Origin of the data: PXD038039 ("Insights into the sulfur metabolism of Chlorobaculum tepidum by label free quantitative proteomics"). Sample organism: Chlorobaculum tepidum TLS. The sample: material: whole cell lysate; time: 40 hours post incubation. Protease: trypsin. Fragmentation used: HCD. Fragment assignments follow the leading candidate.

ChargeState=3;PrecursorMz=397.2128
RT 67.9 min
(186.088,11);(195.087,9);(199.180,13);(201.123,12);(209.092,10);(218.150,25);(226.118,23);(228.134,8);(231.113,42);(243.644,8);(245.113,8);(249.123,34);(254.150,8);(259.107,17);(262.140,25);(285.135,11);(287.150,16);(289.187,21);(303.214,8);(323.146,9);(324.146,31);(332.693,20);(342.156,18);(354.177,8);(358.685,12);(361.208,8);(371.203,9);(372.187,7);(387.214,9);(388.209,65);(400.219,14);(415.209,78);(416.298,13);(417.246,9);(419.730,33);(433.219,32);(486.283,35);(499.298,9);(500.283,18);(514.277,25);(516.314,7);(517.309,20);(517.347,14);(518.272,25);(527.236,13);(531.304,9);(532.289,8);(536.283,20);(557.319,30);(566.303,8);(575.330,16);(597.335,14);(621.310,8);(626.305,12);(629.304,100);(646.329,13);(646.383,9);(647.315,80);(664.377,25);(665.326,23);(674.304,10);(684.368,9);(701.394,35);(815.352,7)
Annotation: 218.15: y2 +AK; 289.19: y3 +A; 417.25: y4 +Q; 516.31: y5 +V; 701.39: y7 +GQ; 419.73: y8++ +H; 245.11: b4++; 674.30: b6 +GQ; 201.12: y2-NH3; 400.22: y4-NH3; 684.37: y7-NH3
ID: FGFHGQVQAAK 0.80